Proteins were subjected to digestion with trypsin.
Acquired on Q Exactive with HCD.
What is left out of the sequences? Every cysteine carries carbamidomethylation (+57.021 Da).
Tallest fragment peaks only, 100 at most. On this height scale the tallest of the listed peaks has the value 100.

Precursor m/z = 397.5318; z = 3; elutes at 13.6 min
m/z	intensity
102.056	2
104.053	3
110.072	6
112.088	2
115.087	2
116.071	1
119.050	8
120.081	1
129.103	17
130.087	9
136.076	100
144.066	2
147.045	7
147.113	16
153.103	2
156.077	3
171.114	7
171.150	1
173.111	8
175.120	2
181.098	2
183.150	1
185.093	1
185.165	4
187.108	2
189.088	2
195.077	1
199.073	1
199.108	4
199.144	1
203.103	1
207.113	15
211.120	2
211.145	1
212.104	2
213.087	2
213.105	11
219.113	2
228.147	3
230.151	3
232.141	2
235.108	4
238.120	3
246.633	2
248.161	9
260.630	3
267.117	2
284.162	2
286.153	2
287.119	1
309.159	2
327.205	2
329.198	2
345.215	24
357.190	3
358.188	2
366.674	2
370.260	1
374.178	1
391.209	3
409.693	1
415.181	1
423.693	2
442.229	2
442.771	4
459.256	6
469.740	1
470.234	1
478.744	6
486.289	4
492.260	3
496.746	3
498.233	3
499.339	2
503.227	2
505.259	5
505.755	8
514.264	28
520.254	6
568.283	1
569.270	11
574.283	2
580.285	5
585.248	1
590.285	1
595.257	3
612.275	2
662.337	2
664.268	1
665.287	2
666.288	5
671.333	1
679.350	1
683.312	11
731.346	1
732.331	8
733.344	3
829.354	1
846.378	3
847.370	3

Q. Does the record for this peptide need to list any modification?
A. Nope.

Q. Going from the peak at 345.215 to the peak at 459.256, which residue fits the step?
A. Subtraction gives 114.041, which matches the residue mass of asparagine (N) (114.043).

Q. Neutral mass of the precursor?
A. In daltons, 1189.574, from (m/z − 1.00728) × 3.

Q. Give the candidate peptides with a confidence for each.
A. YAREPDNPTK 99%

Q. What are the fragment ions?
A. 136.08 is Imm-Y, 514.26 is y9²⁺, 345.22 is y3, 129.10 is y1-H2O, 147.11 is y1, 207.11 is a2, 130.09 is y1-NH3, 248.16 is y2, 505.76 is y9-NH3²⁺, 173.11 is y3²⁺, 732.33 is b6, 171.11 is int(PT-CO), 520.25 is b4, 478.74 is y8²⁺, 459.26 is y4, 505.26 is y9-H2O²⁺, 199.11 is int(PT), 235.11 is b2, 498.23 is int(REPD), 260.63 is b4²⁺, 492.26 is a4, 846.38 is b7, 391.21 is b3, 357.19 is int(ARE), 228.15 is int(AR), 230.15 is y2-H2O, 327.21 is y3-H2O, 574.28 is y5, 212.10 is int(NP), 423.69 is b7²⁺, 503.23 is b4-NH3, 366.67 is b6²⁺, 286.15 is int(RE), 213.09 is int(PD), 309.16 is b5²⁺, 102.06 is Imm-E, 181.10 is int(PT-H2O), 442.23 is y4-NH3, 112.09 is Imm-R-NH3, 829.35 is b7-NH3, 470.23 is y8-NH3²⁺, 415.18 is b7-NH3²⁺, 671.33 is y6, 469.74 is y8-H2O²⁺, 116.07 is y2-NH3²⁺, 185.09 is int(PD-CO), 374.18 is b3-NH3

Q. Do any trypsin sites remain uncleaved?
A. Yes, 1; the enzyme did not cut after R3.